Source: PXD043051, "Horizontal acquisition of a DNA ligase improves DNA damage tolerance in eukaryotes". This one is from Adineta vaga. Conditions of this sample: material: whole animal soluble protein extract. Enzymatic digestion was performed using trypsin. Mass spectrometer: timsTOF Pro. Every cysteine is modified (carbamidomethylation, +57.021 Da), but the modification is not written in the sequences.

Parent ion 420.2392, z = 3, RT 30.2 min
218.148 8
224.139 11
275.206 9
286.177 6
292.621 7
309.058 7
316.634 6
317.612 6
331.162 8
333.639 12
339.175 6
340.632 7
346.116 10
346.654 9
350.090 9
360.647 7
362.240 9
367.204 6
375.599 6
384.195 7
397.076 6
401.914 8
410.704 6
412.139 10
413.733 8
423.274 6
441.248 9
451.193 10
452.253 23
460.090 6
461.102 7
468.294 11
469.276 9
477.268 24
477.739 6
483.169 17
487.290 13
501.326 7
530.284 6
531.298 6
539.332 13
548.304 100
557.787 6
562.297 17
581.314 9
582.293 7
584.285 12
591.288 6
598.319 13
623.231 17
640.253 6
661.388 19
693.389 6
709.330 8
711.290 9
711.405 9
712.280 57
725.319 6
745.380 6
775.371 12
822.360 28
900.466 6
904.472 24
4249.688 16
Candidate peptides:
1. QLIDQIADSKK (firm)
Modified residues: none
Calculated monoisotopic mass: 1257.6929 Da
Intensity explained: 33%
Bond coverage: 6 of 10
Measured neutral mass: 1257.696 Da
Order taken from the database: Q1-I3, D4-Q5
Annotated peaks:
218.148 8 unknown
224.139 11 b2-H2O
275.206 9 y2
286.177 6 unknown
292.621 7 unknown
309.058 7 unknown
316.634 6 unknown
317.612 6 unknown
331.162 8 int(DSK)
333.639 12 unknown
339.175 6 unknown
340.632 7 unknown
346.116 10 unknown
346.654 9 unknown
350.090 9 unknown
360.647 7 unknown
362.240 9 y3
367.204 6 unknown
375.599 6 unknown
384.195 7 unknown
397.076 6 unknown
401.914 8 unknown
410.704 6 unknown
412.139 10 unknown
413.733 8 unknown
423.274 6 unknown
441.248 9 unknown
451.193 10 unknown
452.253 23 b4-H2O
460.090 6 unknown
461.102 7 unknown
468.294 11 unknown
469.276 9 unknown
477.268 24 y4
477.739 6 unknown
483.169 17 unknown
487.290 13 unknown
501.326 7 unknown
530.284 6 unknown
531.298 6 unknown
539.332 13 unknown
548.304 100 y5
557.787 6 unknown
562.297 17 unknown
581.314 9 unknown
582.293 7 unknown
584.285 12 unknown
591.288 6 unknown
598.319 13 b5
623.231 17 unknown
640.253 6 unknown
661.388 19 y6
693.389 6 b6-H2O
709.330 8 unknown
711.290 9 unknown
711.405 9 b6
712.280 57 unknown
725.319 6 unknown
745.380 6 unknown
775.371 12 unknown
822.360 28 unknown
900.466 6 unknown
904.472 24 y8
4249.688 16 unknown